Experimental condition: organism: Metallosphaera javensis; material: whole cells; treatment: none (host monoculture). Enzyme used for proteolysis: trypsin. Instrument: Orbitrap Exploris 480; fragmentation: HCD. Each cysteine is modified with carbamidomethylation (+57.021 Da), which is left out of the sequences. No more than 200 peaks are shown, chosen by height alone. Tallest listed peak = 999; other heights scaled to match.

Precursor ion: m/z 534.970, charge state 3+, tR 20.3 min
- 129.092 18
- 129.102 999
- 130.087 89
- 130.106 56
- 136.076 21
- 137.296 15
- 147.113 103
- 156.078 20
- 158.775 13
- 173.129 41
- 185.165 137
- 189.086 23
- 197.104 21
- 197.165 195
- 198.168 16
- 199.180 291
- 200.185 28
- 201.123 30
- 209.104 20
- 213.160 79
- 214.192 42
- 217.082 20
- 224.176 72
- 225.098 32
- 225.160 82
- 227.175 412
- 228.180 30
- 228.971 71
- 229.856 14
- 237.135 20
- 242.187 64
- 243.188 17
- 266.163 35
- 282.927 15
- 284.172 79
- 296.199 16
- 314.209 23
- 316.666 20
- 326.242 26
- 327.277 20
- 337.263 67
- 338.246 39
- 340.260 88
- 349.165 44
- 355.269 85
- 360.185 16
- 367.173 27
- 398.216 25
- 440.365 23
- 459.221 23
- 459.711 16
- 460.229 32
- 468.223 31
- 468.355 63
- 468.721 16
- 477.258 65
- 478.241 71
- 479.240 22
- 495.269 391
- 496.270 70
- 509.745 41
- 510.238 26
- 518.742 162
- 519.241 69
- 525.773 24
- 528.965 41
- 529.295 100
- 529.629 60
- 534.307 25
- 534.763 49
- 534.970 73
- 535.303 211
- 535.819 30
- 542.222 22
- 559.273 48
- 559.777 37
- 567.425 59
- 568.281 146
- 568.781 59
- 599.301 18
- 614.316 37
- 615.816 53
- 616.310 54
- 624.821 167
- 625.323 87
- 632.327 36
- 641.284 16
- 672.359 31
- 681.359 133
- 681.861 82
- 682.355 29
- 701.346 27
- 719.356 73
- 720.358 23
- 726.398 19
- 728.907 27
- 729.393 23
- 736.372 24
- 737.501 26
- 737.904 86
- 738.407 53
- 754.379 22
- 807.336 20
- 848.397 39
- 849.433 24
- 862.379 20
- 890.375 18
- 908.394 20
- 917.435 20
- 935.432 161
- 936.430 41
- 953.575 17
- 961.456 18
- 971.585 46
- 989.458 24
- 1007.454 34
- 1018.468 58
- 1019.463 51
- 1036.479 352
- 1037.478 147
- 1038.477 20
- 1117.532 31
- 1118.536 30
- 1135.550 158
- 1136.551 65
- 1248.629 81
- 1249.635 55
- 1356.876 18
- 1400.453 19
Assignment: KLILVTSESHPNHK (99%)
Modified residues: none
Elemental formula: C71H119N21O21
Share of listed intensity explained: 85%
Marked peaks: 147.113 = y(1), 284.172 = y(2), 398.216 = y(3), 495.269 = y(4), 632.327 = y(5), 316.666 = y(5)++, 719.356 = y(6), 360.185 = y(6)++, 848.397 = y(7), 935.432 = y(8), 468.223 = y(8)++, 1036.479 = y(9), 518.742 = y(9)++, 1135.550 = y(10), 568.281 = y(10)++, 1248.629 = y(11), 624.821 = y(11)++, 681.359 = y(12)++, 737.904 = y(13)++, 242.187 = b(2), 355.269 = b(3), 468.355 = b(4), 567.425 = b(5), 971.585 = b(9), 728.907 = b(13)++, 129.102 = y(1)-H2O, 130.087 = y(1)-NH3, 266.163 = y(2)-H2O, 477.258 = y(4)-H2O, 478.241 = y(4)-NH3, 701.346 = y(6)-H2O, 917.435 = y(8)-H2O, 459.221 = y(8)-H2O++, 459.711 = y(8)-NH3++, 1018.468 = y(9)-H2O, 509.745 = y(9)-H2O++, 510.238 = y(9)-NH3++, 1117.532 = y(10)-H2O, 559.273 = y(10)-H2O++, 615.816 = y(11)-H2O++, 616.310 = y(11)-NH3++, 672.359 = y(12)-H2O++, 729.393 = y(13)-NH3++, 224.176 = b(2)-H2O, 225.160 = b(2)-NH3, 337.263 = b(3)-H2O, 338.246 = b(3)-NH3, 737.501 = b(7)-H2O, 953.575 = b(9)-H2O, 214.192 = a(2), 327.277 = a(3), 528.965 = precursor-H2O+++, 529.295 = precursor-NH3+++, 534.970 = precursor+++, 173.129 = int VT-CO, 185.165 = int LV-CO, 189.086 = int TS, 197.104 = int SH-CO, 199.180 = int LI-CO, 201.123 = int VT, 213.160 = int LV, 217.082 = int SE, 225.098 = int SH, 227.175 = int LI, 296.199 = int LVT-H2O, 314.209 = int LVT, 326.242 = int ILV, 340.260 = int LIL, 349.165 = int HPN, 130.106 = y(1)-H2O isotope, 200.185 = int LI-CO isotope, 228.180 = int LI isotope, 243.188 = b(2) isotope, 468.721 = y(8)++ isotope, 479.240 = y(4)-NH3 isotope, 496.270 = y(4) isotope, 519.241 = y(9)++ isotope, 529.629 = precursor-NH3+++ isotope, 559.777 = y(10)-H2O++ isotope, 568.781 = y(10)++ isotope, 625.323 = y(11)++ isotope, 681.861 = y(12)++ isotope, 720.358 = y(6) isotope, 738.407 = y(13)++ isotope, 936.430 = y(8) isotope, 1019.463 = y(9)-H2O isotope, 1037.478 = y(9) isotope, 1038.477 = y(9) 2nd isotope, 1118.536 = y(10)-H2O isotope, 1136.551 = y(10) isotope, 1249.635 = y(11) isotope